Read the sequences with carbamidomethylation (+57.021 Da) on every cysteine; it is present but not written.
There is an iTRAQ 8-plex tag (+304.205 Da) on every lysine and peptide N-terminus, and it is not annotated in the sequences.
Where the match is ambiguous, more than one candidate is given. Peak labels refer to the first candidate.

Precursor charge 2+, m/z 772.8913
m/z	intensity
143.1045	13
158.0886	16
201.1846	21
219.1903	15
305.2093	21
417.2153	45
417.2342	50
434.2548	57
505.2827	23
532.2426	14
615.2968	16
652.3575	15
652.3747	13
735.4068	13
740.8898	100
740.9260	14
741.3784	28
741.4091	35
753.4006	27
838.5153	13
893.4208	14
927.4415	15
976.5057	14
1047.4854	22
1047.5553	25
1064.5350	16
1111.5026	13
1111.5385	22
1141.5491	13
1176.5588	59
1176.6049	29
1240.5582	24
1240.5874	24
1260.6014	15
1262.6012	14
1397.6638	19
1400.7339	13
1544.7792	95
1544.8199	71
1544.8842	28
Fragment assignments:
- 417.2153: y3
- 532.2426: y4
- 893.4208: y7
- 1111.5026: y9
- 434.2548: b1
- 505.2827: b2
- 652.3575: b3
- 753.4006: b4
- 158.0886: y1-NH3
- 735.4068: b4-H2O
- 305.2093: intact tag
Candidates:
- EAFTIM(+15.99)DQNR: 0.90
- EAFTLM(+15.99)DQNR: 0.05
Mods: oxidation on M6
Chemical formula: C58[13C]7H105N18[15N]O22S
Error: +4.7 ppm
Bond coverage: 6 of 9

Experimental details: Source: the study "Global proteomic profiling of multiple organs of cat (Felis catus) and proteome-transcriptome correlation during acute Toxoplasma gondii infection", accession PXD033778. The sample material stems from Felis catus. Recorded for this sample: time: 7 days post-infection. Proteolysis was carried out with trypsin. Spectra were acquired on TripleTOF 5600.